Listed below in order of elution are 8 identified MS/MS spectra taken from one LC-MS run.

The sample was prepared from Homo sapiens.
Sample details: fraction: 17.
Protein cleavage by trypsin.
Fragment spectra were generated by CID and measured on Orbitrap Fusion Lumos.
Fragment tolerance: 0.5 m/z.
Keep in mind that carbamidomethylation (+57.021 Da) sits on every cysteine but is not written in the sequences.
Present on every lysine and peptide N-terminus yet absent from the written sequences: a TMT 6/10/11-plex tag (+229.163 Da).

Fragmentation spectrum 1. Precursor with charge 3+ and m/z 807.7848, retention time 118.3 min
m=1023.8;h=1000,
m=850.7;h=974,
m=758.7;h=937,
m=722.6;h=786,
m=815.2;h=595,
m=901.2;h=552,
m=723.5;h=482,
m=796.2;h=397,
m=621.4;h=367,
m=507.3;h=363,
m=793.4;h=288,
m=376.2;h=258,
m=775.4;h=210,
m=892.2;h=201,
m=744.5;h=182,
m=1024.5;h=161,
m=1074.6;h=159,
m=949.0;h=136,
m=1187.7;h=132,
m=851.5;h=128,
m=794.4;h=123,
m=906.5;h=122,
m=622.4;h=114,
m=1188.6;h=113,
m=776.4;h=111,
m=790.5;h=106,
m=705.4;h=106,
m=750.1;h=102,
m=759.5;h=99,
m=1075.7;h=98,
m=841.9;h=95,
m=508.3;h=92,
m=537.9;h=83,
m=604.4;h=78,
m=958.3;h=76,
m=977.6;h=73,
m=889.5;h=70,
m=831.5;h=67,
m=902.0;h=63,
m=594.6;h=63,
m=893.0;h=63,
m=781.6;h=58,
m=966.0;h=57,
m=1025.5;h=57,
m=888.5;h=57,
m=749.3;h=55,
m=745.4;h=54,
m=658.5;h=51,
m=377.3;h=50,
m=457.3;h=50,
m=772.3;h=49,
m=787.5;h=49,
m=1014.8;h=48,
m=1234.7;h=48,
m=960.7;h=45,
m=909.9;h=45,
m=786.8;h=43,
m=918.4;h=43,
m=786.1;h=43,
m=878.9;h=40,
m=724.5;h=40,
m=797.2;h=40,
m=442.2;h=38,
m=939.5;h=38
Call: QVSSLSSGVIQEALATNMK - 99%
Peaks accounted for: 1023.8 [b18++], 850.7 [b15++], 758.7 [b13++], 722.6 [y4 or b12++], 815.2 [b14++], 901.2 [b16++], 796.2 [y13++], 621.4 [y3], 507.3 [y2], 793.4 [y5], 376.2 [y1], 775.4 [y5-H2O], 892.2 [b16-H2O++], 744.5 [b5], 1074.6 [b9], 949.0 [b17-H2O++], 1187.7 [b10], 794.4 [y5 iso1], 906.5 [y6], 622.4 [y3 iso1], 1188.6 [b10 iso1], 705.4 [y4-NH3], 1075.7 [b9 iso1], 508.3 [y2 iso1], 537.9 [b9++], 604.4 [y3-NH3], 977.6 [y7], 831.5 [b6], 888.5 [y6-H2O], 745.4 [b5 iso1], 658.5 [b11++], 377.3 [y1 iso1], 457.3 [b2], 1234.7 [y9], 918.4 [b7], 939.5 [y16++]

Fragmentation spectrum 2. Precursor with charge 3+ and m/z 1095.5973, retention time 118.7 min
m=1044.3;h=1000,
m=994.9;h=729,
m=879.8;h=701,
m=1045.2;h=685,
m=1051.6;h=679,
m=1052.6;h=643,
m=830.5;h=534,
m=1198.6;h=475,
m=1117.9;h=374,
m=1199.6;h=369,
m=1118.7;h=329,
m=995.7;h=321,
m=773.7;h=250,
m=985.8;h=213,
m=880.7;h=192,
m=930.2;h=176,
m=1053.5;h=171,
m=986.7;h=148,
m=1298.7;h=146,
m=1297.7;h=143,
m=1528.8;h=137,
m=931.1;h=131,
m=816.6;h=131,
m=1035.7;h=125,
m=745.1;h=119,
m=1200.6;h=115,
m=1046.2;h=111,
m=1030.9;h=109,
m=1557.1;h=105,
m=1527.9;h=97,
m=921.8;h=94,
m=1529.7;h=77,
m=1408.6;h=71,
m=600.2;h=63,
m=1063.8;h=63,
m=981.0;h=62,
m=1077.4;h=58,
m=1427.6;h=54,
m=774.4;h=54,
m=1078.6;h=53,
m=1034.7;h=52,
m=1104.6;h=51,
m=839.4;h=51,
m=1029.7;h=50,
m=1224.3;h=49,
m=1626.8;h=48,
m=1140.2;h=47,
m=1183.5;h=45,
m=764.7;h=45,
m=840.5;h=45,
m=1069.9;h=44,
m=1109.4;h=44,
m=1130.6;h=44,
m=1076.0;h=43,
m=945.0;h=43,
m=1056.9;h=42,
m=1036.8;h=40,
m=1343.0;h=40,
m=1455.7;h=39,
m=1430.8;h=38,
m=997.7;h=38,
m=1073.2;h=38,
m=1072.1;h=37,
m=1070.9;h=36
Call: KLTAGEACAQGLVTEVFPDSTFQK - 90%
Peaks accounted for: 1044.3 [b16++], 994.9 [b15++], 879.8 [b13++], 1051.6 [y7], 1198.6 [y8], 1117.9 [b17++], 1199.6 [y8 iso1], 773.7 [b11++ or a3], 985.8 [b15-H2O++], 930.2 [b14++], 1298.7 [y9 iso1], 1297.7 [y9], 1528.8 [b11-NH3], 745.1 [b10++], 1527.9 [y11], 1529.7 [b11-NH3 iso1], 1078.6 [y17++], 839.4 [y5], 1626.8 [y12]

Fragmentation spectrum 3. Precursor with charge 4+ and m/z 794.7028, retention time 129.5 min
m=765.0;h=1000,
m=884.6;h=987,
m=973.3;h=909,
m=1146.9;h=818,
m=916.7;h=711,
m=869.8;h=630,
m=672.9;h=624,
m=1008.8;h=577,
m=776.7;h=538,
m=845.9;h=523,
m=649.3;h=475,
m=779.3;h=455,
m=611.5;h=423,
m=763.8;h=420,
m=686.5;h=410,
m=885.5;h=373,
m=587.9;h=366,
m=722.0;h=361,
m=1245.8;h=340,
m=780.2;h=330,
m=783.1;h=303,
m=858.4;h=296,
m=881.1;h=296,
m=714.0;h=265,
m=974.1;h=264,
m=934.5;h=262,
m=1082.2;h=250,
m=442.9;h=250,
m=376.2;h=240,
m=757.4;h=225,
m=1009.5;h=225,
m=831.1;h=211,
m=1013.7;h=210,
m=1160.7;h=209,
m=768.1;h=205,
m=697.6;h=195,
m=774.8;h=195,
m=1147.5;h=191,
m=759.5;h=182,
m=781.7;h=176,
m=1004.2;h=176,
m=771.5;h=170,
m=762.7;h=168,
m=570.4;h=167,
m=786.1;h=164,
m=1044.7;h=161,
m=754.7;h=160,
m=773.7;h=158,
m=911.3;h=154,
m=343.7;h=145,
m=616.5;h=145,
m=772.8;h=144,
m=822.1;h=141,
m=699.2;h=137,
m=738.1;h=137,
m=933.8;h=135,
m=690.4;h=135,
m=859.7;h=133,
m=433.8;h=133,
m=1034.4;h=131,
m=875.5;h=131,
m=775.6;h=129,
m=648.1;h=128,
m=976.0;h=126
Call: GLQVRPAPLSAELQAALAM[+15.9949]EPTPGGVK - 90%
Peaks accounted for: 884.6 [y7], 973.3 [b17++], 1146.9 [b20++], 916.7 [b16++], 672.9 [y11++], 1008.8 [b18++], 845.9 [b14++], 686.5 [y5], 885.5 [y7 iso1], 1245.8 [b22++], 881.1 [b15++], 934.5 [b7-NH3], 1082.2 [b19++], 442.9 [y7++], 376.2 [y1], 1013.7 [y8], 1160.7 [y9], 781.7 [b13++], 343.7 [y5++]

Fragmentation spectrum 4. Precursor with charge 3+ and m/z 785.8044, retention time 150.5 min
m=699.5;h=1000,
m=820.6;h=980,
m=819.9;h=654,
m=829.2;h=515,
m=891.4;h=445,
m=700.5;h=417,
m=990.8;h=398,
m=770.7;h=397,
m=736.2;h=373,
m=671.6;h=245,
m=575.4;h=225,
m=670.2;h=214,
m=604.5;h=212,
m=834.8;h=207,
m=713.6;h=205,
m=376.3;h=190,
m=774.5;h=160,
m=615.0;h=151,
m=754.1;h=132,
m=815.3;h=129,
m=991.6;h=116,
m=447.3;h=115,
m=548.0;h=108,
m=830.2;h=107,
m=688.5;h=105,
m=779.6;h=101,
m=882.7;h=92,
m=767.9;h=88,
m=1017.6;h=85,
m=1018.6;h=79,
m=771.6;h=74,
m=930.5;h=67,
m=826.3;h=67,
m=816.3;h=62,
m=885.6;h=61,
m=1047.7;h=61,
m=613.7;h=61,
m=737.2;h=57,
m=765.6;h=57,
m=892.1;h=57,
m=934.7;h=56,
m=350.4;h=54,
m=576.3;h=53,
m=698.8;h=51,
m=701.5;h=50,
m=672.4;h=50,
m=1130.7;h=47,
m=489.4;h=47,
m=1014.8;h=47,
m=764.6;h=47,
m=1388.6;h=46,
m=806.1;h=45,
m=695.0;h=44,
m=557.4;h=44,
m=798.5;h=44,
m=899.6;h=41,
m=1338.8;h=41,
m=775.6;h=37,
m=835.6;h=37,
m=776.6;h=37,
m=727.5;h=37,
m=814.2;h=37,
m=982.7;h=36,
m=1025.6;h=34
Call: VEAALALQSLISNQIQAK - 90%
Peaks accounted for: 891.4 [b15++], 990.8 [b17++], 770.7 [b13++], 575.4 [y3], 670.2 [b11++], 604.5 [b10-H2O++], 834.8 [b14++], 713.6 [b12++], 376.3 [y1], 447.3 [y2], 548.0 [b9-H2O++], 688.5 [y4], 1017.6 [y7], 930.5 [y6], 576.3 [y3 iso1], 1130.7 [y8], 798.5 [y5-H2O], 1338.8 [b11], 1025.6 [b8]

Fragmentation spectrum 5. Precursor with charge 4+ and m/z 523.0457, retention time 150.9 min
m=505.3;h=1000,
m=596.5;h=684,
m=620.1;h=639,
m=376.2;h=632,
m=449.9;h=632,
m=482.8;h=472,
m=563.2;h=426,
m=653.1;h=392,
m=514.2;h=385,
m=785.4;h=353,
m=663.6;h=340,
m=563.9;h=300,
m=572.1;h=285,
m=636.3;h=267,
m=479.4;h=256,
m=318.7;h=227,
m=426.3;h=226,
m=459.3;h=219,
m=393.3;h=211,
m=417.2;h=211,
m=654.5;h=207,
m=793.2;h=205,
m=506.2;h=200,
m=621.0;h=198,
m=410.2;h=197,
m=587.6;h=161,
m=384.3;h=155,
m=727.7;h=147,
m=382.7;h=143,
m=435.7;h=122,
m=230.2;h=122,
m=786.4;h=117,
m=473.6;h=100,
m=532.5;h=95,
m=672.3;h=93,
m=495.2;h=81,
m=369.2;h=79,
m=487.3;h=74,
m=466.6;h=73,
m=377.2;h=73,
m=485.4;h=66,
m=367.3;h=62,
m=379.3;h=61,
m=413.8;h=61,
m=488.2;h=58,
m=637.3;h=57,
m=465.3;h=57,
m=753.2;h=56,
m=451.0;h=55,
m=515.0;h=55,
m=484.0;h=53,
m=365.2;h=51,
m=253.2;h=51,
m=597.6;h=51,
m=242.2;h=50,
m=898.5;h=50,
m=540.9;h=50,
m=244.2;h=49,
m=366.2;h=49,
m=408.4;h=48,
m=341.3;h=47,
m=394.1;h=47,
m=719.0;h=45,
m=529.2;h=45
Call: EPESILQVLSQMEK - 99%
Peaks accounted for: 505.3 [y2], 596.5 [y8++], 620.1 [b9++], 376.2 [y1], 482.8 [y6++], 563.2 [b8++], 653.1 [y9++], 514.2 [b7++], 785.4 [b5], 663.6 [b10++], 636.3 [y3], 318.7 [y3++], 426.3 [y5++], 654.5 [b10-H2O++ or b4-H2O], 793.2 [b12++], 506.2 [y2 iso1], 727.7 [b11++], 382.7 [y4++], 786.4 [b5 iso1], 532.5 [y7++], 672.3 [b4], 487.3 [y2-H2O], 377.2 [y1 iso1], 637.3 [y3 iso1], 753.2 [y11++], 253.2 [y2++], 898.5 [b6]

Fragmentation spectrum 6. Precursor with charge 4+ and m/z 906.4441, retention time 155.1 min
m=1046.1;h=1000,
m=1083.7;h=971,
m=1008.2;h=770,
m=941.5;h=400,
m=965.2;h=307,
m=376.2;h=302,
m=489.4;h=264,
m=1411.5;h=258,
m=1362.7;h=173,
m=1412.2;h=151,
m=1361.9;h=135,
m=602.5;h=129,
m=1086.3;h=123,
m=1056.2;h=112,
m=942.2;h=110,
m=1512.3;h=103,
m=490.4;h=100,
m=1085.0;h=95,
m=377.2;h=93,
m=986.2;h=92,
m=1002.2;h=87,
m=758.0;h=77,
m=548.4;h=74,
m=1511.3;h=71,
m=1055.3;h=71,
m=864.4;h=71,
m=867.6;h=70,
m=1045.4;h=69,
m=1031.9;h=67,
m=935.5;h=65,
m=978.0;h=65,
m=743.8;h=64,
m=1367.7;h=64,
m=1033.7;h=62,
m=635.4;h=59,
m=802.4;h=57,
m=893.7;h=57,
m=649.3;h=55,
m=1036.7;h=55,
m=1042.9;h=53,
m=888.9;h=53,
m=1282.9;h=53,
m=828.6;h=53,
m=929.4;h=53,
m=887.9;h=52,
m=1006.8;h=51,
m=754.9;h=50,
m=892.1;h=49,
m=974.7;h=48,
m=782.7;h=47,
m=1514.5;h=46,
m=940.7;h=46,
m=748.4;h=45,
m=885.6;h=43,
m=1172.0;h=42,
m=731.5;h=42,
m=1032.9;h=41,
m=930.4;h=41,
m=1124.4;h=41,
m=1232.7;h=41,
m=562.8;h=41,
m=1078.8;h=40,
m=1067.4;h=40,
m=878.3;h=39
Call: EAMFDDDADQFPDDLSLDHSDLVAELLK - 90%
Peaks accounted for: 1046.1 [y17-H2O++], 376.2 [y1], 489.4 [y2], 1411.5 [b23++], 1361.9 [b22++], 602.5 [y3], 490.4 [y2 iso1], 377.2 [y1 iso1], 1511.3 [b25++], 1055.3 [y17++], 978.0 [b15++], 1367.7 [b10], 1006.8 [y16++], 1514.5 [b11], 731.5 [y4], 1124.4 [b8]

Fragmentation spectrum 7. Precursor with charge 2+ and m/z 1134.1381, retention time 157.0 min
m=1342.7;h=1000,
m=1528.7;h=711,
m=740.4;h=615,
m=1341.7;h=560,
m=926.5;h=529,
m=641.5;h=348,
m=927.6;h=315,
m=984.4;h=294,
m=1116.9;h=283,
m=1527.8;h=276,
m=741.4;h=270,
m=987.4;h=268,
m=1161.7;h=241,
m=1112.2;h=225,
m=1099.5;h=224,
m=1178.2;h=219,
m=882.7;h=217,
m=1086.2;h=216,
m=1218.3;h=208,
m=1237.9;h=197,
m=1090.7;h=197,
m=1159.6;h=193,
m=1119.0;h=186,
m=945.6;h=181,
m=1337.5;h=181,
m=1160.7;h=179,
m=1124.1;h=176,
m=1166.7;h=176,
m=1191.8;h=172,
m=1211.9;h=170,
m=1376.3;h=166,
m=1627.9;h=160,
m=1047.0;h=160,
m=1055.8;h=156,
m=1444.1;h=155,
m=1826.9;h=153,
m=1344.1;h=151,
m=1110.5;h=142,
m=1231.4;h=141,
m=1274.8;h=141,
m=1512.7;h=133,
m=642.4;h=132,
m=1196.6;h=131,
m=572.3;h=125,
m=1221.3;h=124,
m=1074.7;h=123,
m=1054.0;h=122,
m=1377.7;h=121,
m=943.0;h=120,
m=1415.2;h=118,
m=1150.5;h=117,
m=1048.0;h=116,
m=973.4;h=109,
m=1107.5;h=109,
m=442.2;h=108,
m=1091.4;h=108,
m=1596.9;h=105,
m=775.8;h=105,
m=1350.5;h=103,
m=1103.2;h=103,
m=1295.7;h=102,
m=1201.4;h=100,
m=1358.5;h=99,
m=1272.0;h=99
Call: IVAQVWPFLGQYMEK - 90%
Peaks accounted for: 740.4 [b5], 1341.7 [y9], 926.5 [b6], 641.5 [b4], 927.6 [b6 iso1], 984.4 [y6], 1527.8 [y10], 741.4 [b5 iso1], 642.4 [b4 iso1], 442.2 [b2]

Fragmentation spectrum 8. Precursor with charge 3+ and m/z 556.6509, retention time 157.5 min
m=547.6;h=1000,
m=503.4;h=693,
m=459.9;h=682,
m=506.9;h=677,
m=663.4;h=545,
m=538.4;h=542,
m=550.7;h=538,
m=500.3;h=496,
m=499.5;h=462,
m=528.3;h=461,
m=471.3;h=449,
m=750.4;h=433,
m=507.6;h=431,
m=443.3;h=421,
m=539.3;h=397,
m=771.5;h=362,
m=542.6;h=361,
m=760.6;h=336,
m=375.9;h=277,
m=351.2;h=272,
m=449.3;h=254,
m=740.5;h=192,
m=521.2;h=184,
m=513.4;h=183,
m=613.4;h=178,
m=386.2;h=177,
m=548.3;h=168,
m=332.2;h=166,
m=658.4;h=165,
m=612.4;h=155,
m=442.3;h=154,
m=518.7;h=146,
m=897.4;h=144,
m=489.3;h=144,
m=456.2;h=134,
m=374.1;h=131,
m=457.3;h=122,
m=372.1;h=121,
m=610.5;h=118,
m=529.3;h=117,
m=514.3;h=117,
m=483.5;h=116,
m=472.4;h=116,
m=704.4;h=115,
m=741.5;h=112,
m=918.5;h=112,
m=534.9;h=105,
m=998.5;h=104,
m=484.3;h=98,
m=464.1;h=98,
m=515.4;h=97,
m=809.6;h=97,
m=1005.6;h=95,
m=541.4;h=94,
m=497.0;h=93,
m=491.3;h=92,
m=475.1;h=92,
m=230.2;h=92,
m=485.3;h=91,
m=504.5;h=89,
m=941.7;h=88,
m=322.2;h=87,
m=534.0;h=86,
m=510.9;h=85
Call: VLSEIFSPMLFR - 99%
Peaks accounted for: 503.4 [b7++], 459.9 [b6++], 663.4 [y5], 550.7 [parent-H2O+++], 750.4 [y6], 771.5 [b5], 375.9 [y6++], 449.3 [y7++], 332.2 [y5++], 658.4 [b4], 442.3 [b2], 897.4 [y7], 918.5 [b6], 1005.6 [b7], 322.2 [y2]